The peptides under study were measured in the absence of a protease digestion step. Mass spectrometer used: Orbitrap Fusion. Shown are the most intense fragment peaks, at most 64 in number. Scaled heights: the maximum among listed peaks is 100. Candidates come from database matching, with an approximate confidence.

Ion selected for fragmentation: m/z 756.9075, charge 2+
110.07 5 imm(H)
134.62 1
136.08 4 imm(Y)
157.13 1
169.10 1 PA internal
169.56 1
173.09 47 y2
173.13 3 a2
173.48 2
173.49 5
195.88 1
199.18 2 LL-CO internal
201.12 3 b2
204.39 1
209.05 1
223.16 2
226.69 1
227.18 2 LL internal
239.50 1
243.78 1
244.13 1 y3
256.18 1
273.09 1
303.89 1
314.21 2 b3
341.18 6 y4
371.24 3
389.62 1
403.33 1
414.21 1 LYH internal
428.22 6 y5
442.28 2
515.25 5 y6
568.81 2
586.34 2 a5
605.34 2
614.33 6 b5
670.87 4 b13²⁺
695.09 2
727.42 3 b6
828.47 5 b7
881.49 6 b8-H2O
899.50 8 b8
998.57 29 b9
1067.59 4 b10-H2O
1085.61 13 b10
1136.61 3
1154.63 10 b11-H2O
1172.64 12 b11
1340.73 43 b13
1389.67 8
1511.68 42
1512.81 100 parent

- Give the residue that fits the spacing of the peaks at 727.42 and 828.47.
  Gap 101.05: threonine (T), residue mass 101.05.

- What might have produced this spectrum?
  SLLYHLTAVSSPAPG
Confidence in the match: almost certain
Also possible: none close

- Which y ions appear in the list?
  y2, y3, y4, y5 and y6.